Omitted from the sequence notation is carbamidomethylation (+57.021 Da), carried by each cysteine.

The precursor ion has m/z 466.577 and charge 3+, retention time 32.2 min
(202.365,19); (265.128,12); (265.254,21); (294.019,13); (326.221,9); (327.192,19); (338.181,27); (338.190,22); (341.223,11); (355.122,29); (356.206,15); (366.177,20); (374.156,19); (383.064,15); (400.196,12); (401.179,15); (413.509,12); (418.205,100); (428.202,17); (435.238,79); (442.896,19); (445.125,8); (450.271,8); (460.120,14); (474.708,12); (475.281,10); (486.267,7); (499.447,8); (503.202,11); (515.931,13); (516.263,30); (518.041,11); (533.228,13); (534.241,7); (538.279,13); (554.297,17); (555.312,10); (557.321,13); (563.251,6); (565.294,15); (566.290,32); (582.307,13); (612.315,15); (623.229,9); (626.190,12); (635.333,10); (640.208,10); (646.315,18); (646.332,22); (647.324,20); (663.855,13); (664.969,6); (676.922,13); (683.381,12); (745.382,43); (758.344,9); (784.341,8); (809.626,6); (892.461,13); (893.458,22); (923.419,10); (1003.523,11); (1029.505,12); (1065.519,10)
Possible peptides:
* APTVHFVLDQDR: 0.99
PTMs: none
Bonds covered: 8 of 11
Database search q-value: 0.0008
Protein: Cation/multidrug efflux pump acrB4 (acrB4, A0A0H3C9A9)
Position in protein: 706-717
Taxon: Caulobacter vibrioides
Order not shown by the fragments: P2-V4, Q10-D11
Peak identities:
internal-TVH	338.181
y3-H2O	400.196
y3-NH3	401.179
y3	418.205
internal-PTVH	435.238
y11^3	442.896
y4	533.228
internal-PTVHF	582.307
b11^2	612.315
b6-H2O	635.333
y5	646.315
y11^2	663.855
y6	745.382
y7	892.461
y8	1029.505

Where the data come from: Sample organism: Caulobacter vibrioides NA1000. Proteins were digested with trypsin. The spectra were recorded on timsTOF Pro.